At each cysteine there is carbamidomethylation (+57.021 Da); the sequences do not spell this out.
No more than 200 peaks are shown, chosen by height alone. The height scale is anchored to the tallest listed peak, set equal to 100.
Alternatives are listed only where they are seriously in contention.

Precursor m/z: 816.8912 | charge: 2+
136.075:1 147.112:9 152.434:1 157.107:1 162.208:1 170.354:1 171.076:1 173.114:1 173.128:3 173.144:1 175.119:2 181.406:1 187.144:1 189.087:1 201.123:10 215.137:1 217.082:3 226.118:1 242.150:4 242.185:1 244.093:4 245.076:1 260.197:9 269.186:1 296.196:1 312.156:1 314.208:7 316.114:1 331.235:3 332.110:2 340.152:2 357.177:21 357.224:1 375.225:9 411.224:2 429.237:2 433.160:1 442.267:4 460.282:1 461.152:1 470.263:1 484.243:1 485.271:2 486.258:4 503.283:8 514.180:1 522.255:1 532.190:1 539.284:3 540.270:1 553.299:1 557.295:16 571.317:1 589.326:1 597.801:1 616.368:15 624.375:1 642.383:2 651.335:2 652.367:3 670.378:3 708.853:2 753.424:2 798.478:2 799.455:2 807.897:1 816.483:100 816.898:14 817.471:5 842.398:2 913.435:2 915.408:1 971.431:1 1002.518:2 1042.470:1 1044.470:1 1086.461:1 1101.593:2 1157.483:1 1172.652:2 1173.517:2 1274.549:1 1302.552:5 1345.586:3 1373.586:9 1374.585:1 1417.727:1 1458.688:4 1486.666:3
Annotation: y1 +K (147.112), y2 +I (260.197), y3 +A (331.235), y4 +E (460.282), y5 +E (589.326), y8 +QRE (1002.518), y9 +V (1101.593), y10 +A (1172.652), y11(2+) +E (651.335), y12(2+) +D (708.853), b2 +TD (217.082), b3 +D (332.110), b4 +E (461.152), b5 +A (532.190), b8 +VQR (915.408), b9 +E (1044.470), b10 +E (1173.517), b11 +E (1302.552), b12 +A (1373.586), b13 +I (1486.666), y2-18 (242.185), y3-17 (314.208), y4-18 (442.267), y5-18 (571.317), b5-18 (514.180), a2 (189.087), a4 (433.160), a11 (1274.549), a12 (1345.586), parent-18(2+) (807.897), internal DEA (316.114), b12+i (1374.585)
ID: TDDEAVQREEEAIK - 99%
Elemental formula: C66H109N19O29; Calculated mass: 1631.7639 Da; Precursor error: +2.4 ppm; Measured neutral mass: 1631.768 Da

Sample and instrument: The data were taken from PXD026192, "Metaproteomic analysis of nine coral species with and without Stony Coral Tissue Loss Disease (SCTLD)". Sample details: organism: Meandrina meandrites; material: coral nubbin (tissue with skeleton). Peptides were generated by digestion with trypsin. The instrument used was Orbitrap Fusion Lumos.